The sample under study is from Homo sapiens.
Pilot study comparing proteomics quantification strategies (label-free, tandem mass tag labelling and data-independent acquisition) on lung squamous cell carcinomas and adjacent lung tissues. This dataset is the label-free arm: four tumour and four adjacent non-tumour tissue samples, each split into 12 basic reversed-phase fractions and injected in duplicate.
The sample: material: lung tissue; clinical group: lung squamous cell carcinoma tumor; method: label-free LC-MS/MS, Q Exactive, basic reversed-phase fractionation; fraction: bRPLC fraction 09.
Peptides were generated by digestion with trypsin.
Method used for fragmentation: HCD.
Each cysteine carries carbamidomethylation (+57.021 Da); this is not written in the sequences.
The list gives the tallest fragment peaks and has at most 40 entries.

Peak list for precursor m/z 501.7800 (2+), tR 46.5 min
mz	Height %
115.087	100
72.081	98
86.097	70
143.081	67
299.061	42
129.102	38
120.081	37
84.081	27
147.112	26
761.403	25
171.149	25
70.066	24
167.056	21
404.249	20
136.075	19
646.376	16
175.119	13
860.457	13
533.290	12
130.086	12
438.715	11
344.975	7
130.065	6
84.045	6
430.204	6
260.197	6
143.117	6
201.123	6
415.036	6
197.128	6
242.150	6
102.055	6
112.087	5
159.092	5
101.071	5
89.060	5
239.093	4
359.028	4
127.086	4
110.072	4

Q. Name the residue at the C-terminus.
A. That is lysine (K).

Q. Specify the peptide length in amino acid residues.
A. The peptide is 9 residues long.

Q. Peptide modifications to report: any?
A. Yes. To be listed: carbamylation on the N-terminus.

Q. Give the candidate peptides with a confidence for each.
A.
* (carb)-VVDLEGSLK (0.90)

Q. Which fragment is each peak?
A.
y1 147.112
y2 260.197
y4 404.249
y5 533.290
y6 646.376
y7 761.403
b1 143.081
b2 242.150
y1-H2O 129.102
y1-NH3 130.086
a1 115.087
internal SL 201.123
V immonium 72.081
E-H2O immonium 84.045
K-NH3 immonium 84.081
L/I immonium 86.097
E immonium 102.055

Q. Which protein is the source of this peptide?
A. Leucine-rich repeat-containing protein 47 (LRRC47, Q8N1G4), residues 555 to 563.

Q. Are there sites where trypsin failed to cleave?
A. Missed sites: 0.